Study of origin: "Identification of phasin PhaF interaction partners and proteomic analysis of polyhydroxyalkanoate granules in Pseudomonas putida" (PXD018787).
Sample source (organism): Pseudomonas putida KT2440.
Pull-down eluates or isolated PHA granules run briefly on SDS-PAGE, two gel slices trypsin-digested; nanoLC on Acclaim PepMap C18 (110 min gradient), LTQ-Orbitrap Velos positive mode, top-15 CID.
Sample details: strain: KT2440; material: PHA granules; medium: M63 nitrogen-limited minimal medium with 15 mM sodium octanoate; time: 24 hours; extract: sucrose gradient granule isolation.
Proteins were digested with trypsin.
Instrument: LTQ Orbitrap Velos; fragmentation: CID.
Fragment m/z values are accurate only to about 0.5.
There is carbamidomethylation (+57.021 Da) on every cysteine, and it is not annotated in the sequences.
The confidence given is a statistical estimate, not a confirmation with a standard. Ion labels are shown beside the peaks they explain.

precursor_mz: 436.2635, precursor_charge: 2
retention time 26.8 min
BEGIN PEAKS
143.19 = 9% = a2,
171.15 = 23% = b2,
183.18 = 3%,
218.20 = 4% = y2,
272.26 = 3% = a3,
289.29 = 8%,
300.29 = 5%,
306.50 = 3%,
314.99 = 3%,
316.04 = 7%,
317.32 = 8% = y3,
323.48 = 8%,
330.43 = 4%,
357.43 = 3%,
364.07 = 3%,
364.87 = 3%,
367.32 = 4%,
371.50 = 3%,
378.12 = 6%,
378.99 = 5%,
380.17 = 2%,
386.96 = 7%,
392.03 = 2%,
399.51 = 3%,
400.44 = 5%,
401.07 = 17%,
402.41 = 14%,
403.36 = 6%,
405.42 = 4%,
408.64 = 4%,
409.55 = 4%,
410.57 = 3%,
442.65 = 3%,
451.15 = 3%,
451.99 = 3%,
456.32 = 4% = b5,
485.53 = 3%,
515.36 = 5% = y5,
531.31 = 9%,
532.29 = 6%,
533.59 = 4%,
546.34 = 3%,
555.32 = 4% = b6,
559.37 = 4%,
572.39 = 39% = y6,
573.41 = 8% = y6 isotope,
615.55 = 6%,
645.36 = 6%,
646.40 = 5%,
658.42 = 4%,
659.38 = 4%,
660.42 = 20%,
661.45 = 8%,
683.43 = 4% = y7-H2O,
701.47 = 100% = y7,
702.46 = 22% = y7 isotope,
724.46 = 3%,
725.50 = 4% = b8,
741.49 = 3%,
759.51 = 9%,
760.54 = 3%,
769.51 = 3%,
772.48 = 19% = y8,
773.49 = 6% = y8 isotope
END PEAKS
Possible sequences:
1) VAEGVVVAK - 0.99
Modifications: none; Monoisotopic mass: 870.5175 Da; Share of listed intensity explained: 51%; Taxon: Pseudomonas putida